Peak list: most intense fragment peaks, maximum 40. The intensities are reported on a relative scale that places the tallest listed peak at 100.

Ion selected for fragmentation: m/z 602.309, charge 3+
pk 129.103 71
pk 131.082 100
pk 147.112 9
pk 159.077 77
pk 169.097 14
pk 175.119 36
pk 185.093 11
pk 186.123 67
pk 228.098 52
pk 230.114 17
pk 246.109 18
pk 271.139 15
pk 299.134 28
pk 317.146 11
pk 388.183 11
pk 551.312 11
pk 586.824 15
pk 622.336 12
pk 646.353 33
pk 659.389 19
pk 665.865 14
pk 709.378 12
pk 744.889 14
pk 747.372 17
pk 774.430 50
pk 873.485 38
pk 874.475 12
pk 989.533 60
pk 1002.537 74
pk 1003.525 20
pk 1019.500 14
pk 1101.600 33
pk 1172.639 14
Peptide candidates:
- SASAASSAAVEVDNNKKR [99%]
Modifications: none | Chemical formula: C72H125N25O29 | Calculated mass: 1803.9075 Da | Bond coverage: 13 of 17 | Source protein: Endonuclease/exonuclease/phosphatase domain-containing protein (DPMN_046475, A0A9D4D6V4) | Position in protein: 28-45 | Observed mass: 1803.905 Da | Order taken from the database: S1-A2, N14-K17
Peak annotations:
pk 129.103 71 <?>
pk 131.082 100 <a2>
pk 147.112 9 <?>
pk 159.077 77 <b2>
pk 169.097 14 <?>
pk 175.119 36 <y1>
pk 185.093 11 <?>
pk 186.123 67 <?>
pk 228.098 52 <b3-H2O>
pk 230.114 17 <int ASA>
pk 246.109 18 <b3>
pk 271.139 15 <?>
pk 299.134 28 <b4-H2O>
pk 317.146 11 <b4>
pk 388.183 11 <b5>
pk 551.312 11 <y9 2+>
pk 586.824 15 <y10 2+>
pk 622.336 12 <y11 2+>
pk 646.353 33 <?>
pk 659.389 19 <y5>
pk 665.865 14 <y12 2+>
pk 709.378 12 <y13 2+>
pk 744.889 14 <y14 2+>
pk 747.372 17 <?>
pk 774.430 50 <y6>
pk 873.485 38 <y7>
pk 874.475 12 <?>
pk 989.533 60 <?>
pk 1002.537 74 <y8>
pk 1003.525 20 <?>
pk 1019.500 14 <?>
pk 1101.600 33 <y9>
pk 1172.639 14 <y10>

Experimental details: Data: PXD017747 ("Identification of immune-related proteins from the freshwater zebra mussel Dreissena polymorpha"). Sample: Dreissena polymorpha. Peptides were generated by digestion with trypsin. Which instrument? Q Exactive HF.